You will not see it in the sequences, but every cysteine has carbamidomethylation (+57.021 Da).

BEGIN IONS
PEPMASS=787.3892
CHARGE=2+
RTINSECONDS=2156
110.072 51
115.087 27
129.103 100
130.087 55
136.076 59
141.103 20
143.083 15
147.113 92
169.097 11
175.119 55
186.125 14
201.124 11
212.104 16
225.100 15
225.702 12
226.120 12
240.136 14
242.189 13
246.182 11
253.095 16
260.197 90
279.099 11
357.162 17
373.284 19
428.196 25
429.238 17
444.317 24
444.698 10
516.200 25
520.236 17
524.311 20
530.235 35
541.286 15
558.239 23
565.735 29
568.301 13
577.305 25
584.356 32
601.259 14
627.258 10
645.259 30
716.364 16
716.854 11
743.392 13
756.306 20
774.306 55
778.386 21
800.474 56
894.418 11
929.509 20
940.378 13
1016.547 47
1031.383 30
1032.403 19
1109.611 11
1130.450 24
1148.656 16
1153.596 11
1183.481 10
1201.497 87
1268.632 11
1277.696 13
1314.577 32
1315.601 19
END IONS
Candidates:
1. AAYDHSEPCVAIIK (99%)
PTMs: only the fixed ones
Formula: C69H108N18O22S
Precursor mass error: +2.0 ppm
Explained intensity: 75%
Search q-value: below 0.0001
From protein: Bifunctional purine biosynthesis protein PurH (purH, A0ABY6IB58)
Protein positions: 268-281
Species: Streptomyces peucetius
Measured neutral mass: 1572.764 Da
Stretches of unproven order: P8-C9
Ion assignments: 147.113 y1 | 260.197 y2 | 373.284 y3 | 444.317 y4 | 800.474 y7 | 929.509 y8 | 1016.547 y9 | 1153.596 y10 | 577.305 y10^2 | 1268.632 y11 | 716.364 y12^2 | 143.083 b2 | 558.239 b5 | 645.259 b6 | 774.306 b7 | 1031.383 b9 | 516.200 b9^2 | 1130.450 b10 | 565.735 b10^2 | 1201.497 b11 | 601.259 b11^2 | 1314.577 b12 | 129.103 y1-H2O | 130.087 y1-NH3 | 242.189 y2-H2O | 568.301 y10-H2O^2 | 627.258 b6-H2O | 756.306 b7-H2O | 1183.481 b11-H2O | 115.087 a2 | 530.235 a5 | 778.386 precursor-H2O^2 | 225.100 int HS | 253.095 int DH | 279.099 int YD | 357.162 int PCV | 428.196 int PCVA | 110.072 immonium H | 136.076 immonium Y

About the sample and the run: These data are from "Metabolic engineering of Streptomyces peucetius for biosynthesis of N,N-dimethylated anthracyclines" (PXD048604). Taxon: Streptomyces peucetius subsp. caesius. Cleaved with trypsin. Acquired on Q Exactive HF with HCD.